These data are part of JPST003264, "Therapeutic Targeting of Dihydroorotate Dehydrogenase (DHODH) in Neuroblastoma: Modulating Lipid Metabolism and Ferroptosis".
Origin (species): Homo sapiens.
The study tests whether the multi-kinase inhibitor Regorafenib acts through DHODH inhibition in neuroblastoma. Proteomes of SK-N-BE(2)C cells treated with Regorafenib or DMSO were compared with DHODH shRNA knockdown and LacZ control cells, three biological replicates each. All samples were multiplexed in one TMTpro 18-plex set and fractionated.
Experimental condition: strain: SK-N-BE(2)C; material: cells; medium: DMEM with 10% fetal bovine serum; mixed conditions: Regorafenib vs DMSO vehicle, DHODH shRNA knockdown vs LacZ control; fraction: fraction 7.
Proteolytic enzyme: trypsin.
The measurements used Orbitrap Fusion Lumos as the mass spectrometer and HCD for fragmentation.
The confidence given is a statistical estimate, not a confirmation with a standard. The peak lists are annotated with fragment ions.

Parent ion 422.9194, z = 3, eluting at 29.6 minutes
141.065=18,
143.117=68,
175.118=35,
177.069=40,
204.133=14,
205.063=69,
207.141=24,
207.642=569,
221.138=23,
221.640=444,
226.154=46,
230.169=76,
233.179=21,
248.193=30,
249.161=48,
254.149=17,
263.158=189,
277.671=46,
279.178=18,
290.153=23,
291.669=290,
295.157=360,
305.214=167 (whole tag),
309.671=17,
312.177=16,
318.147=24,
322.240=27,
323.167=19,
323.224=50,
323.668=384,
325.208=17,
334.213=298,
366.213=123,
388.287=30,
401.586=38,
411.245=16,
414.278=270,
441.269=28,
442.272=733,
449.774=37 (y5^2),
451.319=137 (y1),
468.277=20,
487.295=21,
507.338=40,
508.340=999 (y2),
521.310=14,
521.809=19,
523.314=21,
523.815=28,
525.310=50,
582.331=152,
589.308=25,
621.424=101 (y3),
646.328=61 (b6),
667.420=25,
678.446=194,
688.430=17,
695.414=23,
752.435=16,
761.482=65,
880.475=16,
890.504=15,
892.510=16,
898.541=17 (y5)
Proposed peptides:
1. [+42.0106]-AALAYNLGK[+304.2071], probability 80%
2. something unlisted, probability 20%